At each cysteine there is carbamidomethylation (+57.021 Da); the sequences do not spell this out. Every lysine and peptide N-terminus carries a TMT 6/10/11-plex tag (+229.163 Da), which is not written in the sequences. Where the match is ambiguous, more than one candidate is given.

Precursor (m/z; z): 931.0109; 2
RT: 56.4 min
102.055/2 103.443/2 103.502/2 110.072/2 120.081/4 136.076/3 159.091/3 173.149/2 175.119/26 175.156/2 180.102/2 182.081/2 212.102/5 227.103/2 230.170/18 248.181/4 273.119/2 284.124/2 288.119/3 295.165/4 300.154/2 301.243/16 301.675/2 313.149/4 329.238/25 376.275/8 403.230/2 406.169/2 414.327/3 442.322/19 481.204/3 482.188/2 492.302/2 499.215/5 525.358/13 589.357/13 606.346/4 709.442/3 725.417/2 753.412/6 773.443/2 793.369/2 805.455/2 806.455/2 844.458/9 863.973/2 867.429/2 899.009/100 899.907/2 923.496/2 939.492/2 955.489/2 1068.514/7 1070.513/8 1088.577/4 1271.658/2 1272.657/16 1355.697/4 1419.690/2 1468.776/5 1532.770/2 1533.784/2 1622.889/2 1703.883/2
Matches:
1. VLM[+15.9949]PSPGEIFAALDR 99%
Chemical formula: C81[13C]4H138N19[15N]O24S
Calculated mass: 1860.0018 Da
Backbone bonds with an ion: 7 of 14
Protein match: Uncharacterized protein (DQK91_08585, A0A6P1ZIJ4)
Position in protein: 59-73
Taxon: Oceanidesulfovibrio marinus
Neutral mass: 1860.007 Da
Order not fixed by the main ion series: P4-S5, P6-E8, I9-A12, L13-D14
Marked peaks: E immonium at 102.055 | F immonium at 120.081 | y1 at 175.119 | cleaved tag at 230.170 | y2-NH3 at 273.119 | internal PGE at 284.124 | internal GEI at 300.154 | a1 at 301.243 | b1 at 329.238 | y3 at 403.230 | a2 at 414.327 | b2 at 442.322 | b3-CH4SO at 525.358 | b3 at 589.357 | b5-CH4SO at 709.442 | b5 at 773.443 | y7 at 805.455 | prec-CH4SO 2+ at 899.009 | y10 at 1088.577 | y12 at 1272.657 | y13-CH4SO at 1355.697 | y13 at 1419.690 | y14-CH4SO at 1468.776 | y14 at 1532.770 | y14 iso1 at 1533.784 | b14-CH4SO at 1622.889

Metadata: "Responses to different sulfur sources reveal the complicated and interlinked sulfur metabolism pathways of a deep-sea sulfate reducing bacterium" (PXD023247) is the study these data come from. Origin (species): Oceanidesulfovibrio marinus. Sample conditions: run type: fraction series; strain: CS1; material: cells. Protein digestion was performed with trypsin. How were the spectra acquired? On Q Exactive Plus, using HCD.